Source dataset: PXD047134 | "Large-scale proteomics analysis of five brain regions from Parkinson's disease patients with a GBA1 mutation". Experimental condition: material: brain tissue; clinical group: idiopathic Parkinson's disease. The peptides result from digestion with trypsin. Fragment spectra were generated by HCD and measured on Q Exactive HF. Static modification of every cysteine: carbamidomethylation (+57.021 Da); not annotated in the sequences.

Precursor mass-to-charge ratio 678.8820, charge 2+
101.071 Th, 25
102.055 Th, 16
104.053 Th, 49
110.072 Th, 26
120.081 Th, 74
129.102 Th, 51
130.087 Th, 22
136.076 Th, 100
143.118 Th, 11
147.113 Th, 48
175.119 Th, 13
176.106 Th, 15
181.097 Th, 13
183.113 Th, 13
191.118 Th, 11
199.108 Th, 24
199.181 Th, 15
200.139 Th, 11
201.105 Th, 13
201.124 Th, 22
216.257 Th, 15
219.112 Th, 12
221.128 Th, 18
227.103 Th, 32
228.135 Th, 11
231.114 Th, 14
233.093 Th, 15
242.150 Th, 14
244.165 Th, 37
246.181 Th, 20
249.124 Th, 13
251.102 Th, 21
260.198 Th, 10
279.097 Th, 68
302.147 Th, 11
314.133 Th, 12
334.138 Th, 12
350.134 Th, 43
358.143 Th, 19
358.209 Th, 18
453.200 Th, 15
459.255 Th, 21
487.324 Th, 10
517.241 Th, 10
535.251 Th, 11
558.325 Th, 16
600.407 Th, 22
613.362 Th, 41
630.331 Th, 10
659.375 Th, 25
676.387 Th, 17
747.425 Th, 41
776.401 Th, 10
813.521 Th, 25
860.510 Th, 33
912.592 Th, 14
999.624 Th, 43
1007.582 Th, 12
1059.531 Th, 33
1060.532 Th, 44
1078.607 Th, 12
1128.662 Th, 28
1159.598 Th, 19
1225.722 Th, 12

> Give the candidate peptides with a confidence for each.
MPESVNVLQIVK
Confidence: 99%

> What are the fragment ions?
147.113 (y1 +K), 246.181 (y2 +V), 487.324 (y4 +QI), 600.407 (y5 +L), 813.521 (y7 +NV), 912.592 (y8 +V), 999.624 (y9 +S), 1128.662 (y10 +E), 1225.722 (y11 +P), 613.362 (y11²⁺), 358.143 (b3 +MPE), 129.102 (y1-H2O), 130.087 (y1-NH3), 201.105 (a2), 314.133 (PES internal), 101.071 (Q immonium), 102.055 (E immonium), 104.053 (M immonium)
Probably co-isolated: YDAFLASESLIK (2+), giving 260.198 (y2), 279.097 (b2), 350.134 (b3), 676.387 (y6), 747.425 (y7), 860.510 (y8), 1007.582 (y9)